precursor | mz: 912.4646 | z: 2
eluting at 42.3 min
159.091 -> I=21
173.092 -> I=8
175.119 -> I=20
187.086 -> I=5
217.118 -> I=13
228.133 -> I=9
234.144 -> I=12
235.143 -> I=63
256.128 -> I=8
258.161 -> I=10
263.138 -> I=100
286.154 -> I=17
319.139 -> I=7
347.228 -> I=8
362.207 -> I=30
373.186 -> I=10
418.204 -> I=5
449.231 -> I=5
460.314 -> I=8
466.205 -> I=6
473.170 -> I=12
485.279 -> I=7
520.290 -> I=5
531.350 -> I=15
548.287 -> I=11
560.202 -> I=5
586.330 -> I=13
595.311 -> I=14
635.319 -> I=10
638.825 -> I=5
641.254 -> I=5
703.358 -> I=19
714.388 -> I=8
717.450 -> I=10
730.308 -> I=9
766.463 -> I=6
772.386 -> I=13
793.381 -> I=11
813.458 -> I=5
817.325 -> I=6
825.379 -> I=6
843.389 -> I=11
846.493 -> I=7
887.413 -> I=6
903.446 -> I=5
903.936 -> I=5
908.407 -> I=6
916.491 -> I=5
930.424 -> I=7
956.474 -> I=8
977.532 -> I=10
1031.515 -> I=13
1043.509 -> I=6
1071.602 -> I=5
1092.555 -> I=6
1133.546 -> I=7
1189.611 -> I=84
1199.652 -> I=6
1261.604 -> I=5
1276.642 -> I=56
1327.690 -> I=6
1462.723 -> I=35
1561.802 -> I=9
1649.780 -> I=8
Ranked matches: {"YVVWSPDMESVALLSK": 0.99}
Modified residues: none | Share of listed intensity explained: 67% | Bonds covered: 12 of 15 | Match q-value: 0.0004 | Residues whose order the peaks leave open: Y1-V2, S10-V11, S15-K16
Assigned peaks:
Imm-W	159.091
y2-NH3	217.118
y2	234.144
a2	235.143
int VW-CO	258.161
b2	263.138
int VW	286.154
y3	347.228
b3	362.207
int VWS	373.186
y4	460.314
int PDME	473.170
a4	520.290
y5	531.350
b4	548.287
int PDMES	560.202
y11++	595.311
b5	635.319
y12++	638.825
y7	717.450
y8	846.493
y9	977.532
y10	1092.555
y11	1189.611
y12	1276.642
y13	1462.723
y14	1561.802

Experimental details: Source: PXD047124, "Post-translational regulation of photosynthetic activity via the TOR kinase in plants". Species of origin: Nicotiana benthamiana. The peptides result from digestion with trypsin. Fragment spectra were generated by HCD and measured on Q Exactive.